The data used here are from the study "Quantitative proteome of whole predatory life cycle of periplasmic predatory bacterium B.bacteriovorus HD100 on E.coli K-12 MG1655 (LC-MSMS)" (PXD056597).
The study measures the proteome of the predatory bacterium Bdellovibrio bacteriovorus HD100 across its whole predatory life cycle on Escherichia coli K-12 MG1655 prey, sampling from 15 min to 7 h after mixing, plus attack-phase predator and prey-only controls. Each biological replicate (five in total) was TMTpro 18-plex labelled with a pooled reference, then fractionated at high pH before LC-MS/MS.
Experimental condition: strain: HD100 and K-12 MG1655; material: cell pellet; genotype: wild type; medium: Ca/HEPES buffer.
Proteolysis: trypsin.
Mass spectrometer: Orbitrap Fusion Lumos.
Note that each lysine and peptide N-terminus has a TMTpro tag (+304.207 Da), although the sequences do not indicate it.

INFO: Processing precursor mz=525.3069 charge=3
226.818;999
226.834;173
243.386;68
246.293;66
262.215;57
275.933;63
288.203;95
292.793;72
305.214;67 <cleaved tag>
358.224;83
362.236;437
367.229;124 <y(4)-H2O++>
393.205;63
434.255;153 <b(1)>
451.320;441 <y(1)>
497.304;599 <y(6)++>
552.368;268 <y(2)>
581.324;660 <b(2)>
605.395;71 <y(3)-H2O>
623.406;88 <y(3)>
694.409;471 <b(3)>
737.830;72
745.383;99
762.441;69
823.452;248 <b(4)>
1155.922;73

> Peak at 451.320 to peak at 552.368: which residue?
The separation is 101.048, consistent with threonine (T) at residue mass 101.048.

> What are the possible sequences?
#1 EFLEQATK (99%)

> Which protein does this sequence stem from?
7-cyano-7-deazaguanine synthase (queC, Q6MKZ5), residues 149 to 156.

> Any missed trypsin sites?
Count: 0.

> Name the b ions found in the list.
b1, b2, b3 and b4.

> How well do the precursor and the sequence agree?
The mass error is -1.3 ppm, as the calculated m/z is 525.3076.